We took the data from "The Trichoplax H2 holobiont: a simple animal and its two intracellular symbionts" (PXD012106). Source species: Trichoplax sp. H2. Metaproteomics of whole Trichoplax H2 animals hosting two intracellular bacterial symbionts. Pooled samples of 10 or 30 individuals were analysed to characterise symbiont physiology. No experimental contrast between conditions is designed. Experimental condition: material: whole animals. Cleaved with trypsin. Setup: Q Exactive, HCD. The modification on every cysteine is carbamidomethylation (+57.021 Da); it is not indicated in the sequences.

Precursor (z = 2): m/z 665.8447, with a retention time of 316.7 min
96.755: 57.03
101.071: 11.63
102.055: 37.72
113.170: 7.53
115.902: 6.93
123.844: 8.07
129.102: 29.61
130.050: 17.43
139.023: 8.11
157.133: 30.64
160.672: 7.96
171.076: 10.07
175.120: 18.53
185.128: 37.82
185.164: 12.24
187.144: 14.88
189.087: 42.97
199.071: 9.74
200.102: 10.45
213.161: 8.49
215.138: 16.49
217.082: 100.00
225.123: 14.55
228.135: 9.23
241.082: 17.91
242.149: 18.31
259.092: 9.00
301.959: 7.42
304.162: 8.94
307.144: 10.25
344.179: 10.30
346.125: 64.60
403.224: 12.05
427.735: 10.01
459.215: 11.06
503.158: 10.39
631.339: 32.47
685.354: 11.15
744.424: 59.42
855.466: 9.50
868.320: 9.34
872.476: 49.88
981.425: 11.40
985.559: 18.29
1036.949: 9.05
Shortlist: {"SEEIQIEVVER": "firm"}
Calculated mass: 1329.6776 Da | Precursor mass error: -2.1 ppm | Share of listed intensity explained: 58% | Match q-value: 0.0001 | Neutral mass: 1329.675 Da | Order not shown by the fragments: S1-E2, E7-V8
Labelled peaks:
96.755: 57.03 [?]
101.071: 11.63 [immonium Q]
102.055: 37.72 [immonium E]
113.170: 7.53 [?]
115.902: 6.93 [?]
123.844: 8.07 [?]
129.102: 29.61 [?]
130.050: 17.43 [?]
139.023: 8.11 [?]
157.133: 30.64 [?]
160.672: 7.96 [?]
171.076: 10.07 [?]
175.120: 18.53 [y1]
185.128: 37.82 [?]
185.164: 12.24 [?]
187.144: 14.88 [?]
189.087: 42.97 [a2]
199.071: 9.74 [b2-H2O]
200.102: 10.45 [?]
213.161: 8.49 [?]
215.138: 16.49 [?]
217.082: 100.00 [b2]
225.123: 14.55 [?]
228.135: 9.23 [?]
241.082: 17.91 [internal EE-H2O]
242.149: 18.31 [internal IQ]
259.092: 9.00 [internal EE]
301.959: 7.42 [?]
304.162: 8.94 [y2]
307.144: 10.25 [?]
344.179: 10.30 [?]
346.125: 64.60 [b3]
403.224: 12.05 [y3]
427.735: 10.01 [y7-H2O++]
459.215: 11.06 [b4]
503.158: 10.39 [?]
631.339: 32.47 [y5]
685.354: 11.15 [?]
744.424: 59.42 [y6]
855.466: 9.50 [y7-NH3]
868.320: 9.34 [?]
872.476: 49.88 [y7]
981.425: 11.40 [?]
985.559: 18.29 [y8]
1036.949: 9.05 [?]